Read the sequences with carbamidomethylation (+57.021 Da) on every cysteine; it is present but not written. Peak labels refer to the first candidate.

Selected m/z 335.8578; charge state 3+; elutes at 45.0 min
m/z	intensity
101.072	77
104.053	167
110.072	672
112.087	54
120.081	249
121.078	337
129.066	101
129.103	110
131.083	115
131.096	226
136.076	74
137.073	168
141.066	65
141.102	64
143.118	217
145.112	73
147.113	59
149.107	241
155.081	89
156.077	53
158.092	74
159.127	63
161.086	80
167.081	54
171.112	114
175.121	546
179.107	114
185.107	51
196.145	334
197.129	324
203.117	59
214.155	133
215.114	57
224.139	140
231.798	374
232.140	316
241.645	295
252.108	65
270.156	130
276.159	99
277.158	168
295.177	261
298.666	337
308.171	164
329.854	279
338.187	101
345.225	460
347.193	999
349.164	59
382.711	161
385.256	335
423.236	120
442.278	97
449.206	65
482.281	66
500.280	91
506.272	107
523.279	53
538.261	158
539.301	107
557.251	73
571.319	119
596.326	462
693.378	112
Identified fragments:
* 175.121 = y1 +R
* 232.140 = y2 +G
* 345.225 = y3 +L
* 482.281 = y4 +H
* 241.645 = y4^2+
* 539.301 = y5 +G
* 270.156 = y5^2+
* 596.326 = y6 +G
* 298.666 = y6^2+
* 693.378 = y7 +P
* 347.193 = y7^2+
* 231.798 = y7^3+
* 382.711 = y8^2+ +A
* 158.092 = y1-NH3
* 215.114 = y2-NH3
* 224.139 = b2-H2O
* 295.177 = b3-H2O
* 506.272 = b6-H2O
* 101.072 = a1
* 214.155 = a2
* 329.854 = p-H2O^3+
* 143.118 = internal-LG-CO
* 155.081 = internal-PG
* 171.112 = internal-LG
* 252.108 = internal-GGH
* 308.171 = internal-GHL
* 349.164 = internal-PGGH
* 110.072 = imm. H
* 112.087 = imm. R-NH3
Possible identities:
  QLAPGGHLGR 99%
Chemical formula: C43H72N16O12
Calculated monoisotopic mass: 1004.5516 Da
Precursor error: +0.0 ppm
Backbone bonds with an ion: 8 of 9
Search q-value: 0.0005

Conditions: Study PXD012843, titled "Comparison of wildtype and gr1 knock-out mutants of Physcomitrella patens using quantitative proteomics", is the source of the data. Organism of origin: Physcomitrium patens. The sample: material: protonema; treatment: low light; mixed genotypes: wild type background (plastid roGFP2 sensor line) and gr1 knockout. Cleavage enzyme: trypsin. The instrument in this experiment was Q Exactive; ions were fragmented by HCD.